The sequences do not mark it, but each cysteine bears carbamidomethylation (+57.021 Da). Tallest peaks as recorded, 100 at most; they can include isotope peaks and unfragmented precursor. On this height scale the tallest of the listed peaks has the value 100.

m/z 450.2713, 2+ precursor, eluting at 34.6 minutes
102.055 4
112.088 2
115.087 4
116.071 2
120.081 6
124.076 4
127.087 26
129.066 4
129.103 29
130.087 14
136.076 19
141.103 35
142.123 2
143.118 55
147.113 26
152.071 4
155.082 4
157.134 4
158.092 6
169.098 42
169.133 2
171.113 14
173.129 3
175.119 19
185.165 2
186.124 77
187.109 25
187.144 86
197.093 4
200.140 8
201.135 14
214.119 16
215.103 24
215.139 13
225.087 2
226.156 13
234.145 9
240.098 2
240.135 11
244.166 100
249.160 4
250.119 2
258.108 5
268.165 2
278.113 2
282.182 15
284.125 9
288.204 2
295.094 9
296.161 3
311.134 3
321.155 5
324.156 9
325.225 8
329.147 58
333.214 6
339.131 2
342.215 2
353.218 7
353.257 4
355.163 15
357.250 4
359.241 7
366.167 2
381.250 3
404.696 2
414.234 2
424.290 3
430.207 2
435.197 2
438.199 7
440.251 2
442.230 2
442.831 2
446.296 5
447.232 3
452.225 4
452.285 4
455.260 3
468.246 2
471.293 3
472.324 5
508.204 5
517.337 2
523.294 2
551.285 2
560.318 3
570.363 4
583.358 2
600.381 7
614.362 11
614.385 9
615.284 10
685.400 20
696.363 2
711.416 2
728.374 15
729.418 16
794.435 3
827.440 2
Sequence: AVEQIALR, probable
Modified residues: none
Formula: C39H70N12O12
Calculated monoisotopic mass: 898.5236 Da
Error: +4.9 ppm
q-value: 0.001
Protein match: Nucleoside triphosphate pyrophosphatase (HMPREF9195_01889, A0AA87TEG2)
Protein positions: 44-51
Assignments: 175.119: y1 +R, 288.204: y2 +L, 359.241: y3 +A, 472.324: y4 +I, 600.381: y5 +Q, 171.113: b2 +AV, 158.092: y1-NH3, 342.215: y3-NH3, 583.358: y5-NH3, 711.416: y6-H2O, 523.294: b5-H2O, 143.118: a2, 102.055: imm. E, 112.088: imm. R-NH3

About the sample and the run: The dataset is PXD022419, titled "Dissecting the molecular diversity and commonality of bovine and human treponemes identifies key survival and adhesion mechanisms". Recorded for this sample: organism: Treponema sp. T19; material: cell pellet. Peptides were generated by digestion with trypsin. MS instrument: Q Exactive.